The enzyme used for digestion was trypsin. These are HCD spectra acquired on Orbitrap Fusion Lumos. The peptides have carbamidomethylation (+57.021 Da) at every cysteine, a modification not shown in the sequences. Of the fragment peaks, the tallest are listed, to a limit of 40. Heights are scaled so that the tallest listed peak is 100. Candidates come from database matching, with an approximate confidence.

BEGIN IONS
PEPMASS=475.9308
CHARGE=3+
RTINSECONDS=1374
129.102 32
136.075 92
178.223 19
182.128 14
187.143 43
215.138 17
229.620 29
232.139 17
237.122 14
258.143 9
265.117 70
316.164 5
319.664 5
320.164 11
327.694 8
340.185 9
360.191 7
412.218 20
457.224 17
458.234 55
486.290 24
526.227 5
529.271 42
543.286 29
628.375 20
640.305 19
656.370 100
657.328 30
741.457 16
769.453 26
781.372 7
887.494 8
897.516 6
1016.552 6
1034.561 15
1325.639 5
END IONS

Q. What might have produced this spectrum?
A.
1) RVTEGLIQAPEGR | firm

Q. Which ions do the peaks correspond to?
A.
mz,ion
229.62,y4++
232.14,y2
320.16,y6-H2O++
458.23,y4
529.27,y5
543.29,b5
628.38,a6
640.31,y6-NH3
656.37,b6
657.33,y6
741.46,a7
769.45,b7
897.52,b8

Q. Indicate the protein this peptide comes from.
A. Branched-chain amino acid ABC transporter ATP-binding protein (MSMEG_3251, A0QXC4), residues 84 to 96; it is shared, with other genes numbering 1.